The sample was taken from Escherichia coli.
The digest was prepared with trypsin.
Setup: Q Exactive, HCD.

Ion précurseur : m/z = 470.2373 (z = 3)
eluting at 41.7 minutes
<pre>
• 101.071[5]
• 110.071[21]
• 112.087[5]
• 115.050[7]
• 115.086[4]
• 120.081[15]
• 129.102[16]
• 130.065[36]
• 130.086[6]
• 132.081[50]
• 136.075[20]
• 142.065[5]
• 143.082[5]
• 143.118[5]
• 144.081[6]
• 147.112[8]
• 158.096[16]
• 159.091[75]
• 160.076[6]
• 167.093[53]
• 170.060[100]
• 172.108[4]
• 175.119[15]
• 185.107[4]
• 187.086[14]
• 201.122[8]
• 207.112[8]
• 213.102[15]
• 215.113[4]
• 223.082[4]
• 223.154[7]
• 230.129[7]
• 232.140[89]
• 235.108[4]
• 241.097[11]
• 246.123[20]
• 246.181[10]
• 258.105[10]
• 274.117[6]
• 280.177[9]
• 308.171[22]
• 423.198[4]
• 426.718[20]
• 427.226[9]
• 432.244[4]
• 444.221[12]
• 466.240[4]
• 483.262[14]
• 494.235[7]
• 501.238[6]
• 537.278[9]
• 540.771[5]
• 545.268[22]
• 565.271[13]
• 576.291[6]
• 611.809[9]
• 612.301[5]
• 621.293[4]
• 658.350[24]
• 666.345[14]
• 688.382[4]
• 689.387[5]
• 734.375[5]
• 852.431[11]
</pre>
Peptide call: WAADIH[+57.0215]ITPDGR [90%]
Molecular formula: C62H93N19O19 | Matched intensity: 37% | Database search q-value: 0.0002 | Protein match: 6-phosphogluconolactonase (pgl, Q8X926) | Observed mass: 1407.690 Da | Order not shown by the fragments: P9-D10
Interpreted peaks: y1 175.119 | y2 232.140 | y4 444.221 | y5 545.268 | y6 658.350 | y7 852.431 | y7^2+ 426.718 | y8^2+ 483.262 | y9^2+ 540.771 | y10^2+ 576.291 | y11^2+ 611.809 | y2-NH3 215.113 | a2 230.129 | int. DIH[+57.0215] 423.198 | int. ADIH[+57.0215] 494.235 | imm(H) 110.071 | imm(R-NH3) 112.087 | imm(W) 159.091